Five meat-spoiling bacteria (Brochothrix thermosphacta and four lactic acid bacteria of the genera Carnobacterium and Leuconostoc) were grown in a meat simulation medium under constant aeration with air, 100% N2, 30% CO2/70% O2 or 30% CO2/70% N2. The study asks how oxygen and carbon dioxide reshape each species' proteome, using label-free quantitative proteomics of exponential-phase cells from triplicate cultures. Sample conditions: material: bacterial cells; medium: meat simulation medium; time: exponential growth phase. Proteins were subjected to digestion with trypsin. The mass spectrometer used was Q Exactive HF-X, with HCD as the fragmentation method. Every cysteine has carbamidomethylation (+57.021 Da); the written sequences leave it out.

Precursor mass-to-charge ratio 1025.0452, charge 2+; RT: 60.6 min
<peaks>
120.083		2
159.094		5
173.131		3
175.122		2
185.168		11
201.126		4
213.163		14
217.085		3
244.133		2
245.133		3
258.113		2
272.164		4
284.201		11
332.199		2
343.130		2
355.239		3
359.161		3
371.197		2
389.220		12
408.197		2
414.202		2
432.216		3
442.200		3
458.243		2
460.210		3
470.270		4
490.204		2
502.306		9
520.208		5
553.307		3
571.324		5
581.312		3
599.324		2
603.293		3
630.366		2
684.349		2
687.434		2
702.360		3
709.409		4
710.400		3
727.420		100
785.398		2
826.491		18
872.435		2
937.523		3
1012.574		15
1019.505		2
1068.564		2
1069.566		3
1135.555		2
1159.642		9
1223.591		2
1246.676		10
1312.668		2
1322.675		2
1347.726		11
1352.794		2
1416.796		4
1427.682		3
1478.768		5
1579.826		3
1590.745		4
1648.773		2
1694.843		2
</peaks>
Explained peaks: 120.08 -> Imm-F | 159.09 -> Imm-W | 185.17 -> a2 | 213.16 -> b2 | 217.09 -> internal-DT | 258.11 -> internal-AAD | 284.20 -> b3 | 332.20 -> y3 | 355.24 -> b4 | 359.16 -> internal-AADT | 389.22 -> y4 | 470.27 -> b5 | 502.31 -> y5 | 553.31 -> b6-H2O | 581.31 -> internal-PQLGGQ | 630.37 -> y6 | 684.35 -> b7-H2O | 702.36 -> b7 | 710.40 -> y7-NH3 | 727.42 -> y7 | 785.40 -> b8-H2O | 826.49 -> y8 | 872.44 -> b9-H2O | 1012.57 -> y9 | 1019.51 -> b10-H2O | 1159.64 -> y10 | 1223.59 -> b11 | 1246.68 -> y11 | 1322.68 -> b12 | 1347.73 -> y12 | 1478.77 -> y13 | 1579.83 -> y14 | 1694.84 -> y15
Possible identities: {"LVAADTMTSFWVPQLGGQK": "very high"}
PTMs: none; Molecular formula: C93H145N23O27S; Precursor mass error: +17.4 ppm; Bonds covered: 15 of 18; From protein: Quinol oxidase subunit 2 (qoxA, A0A1D2L6J8); Position in protein: 164-182; Protein's organism: Brochothrix thermosphacta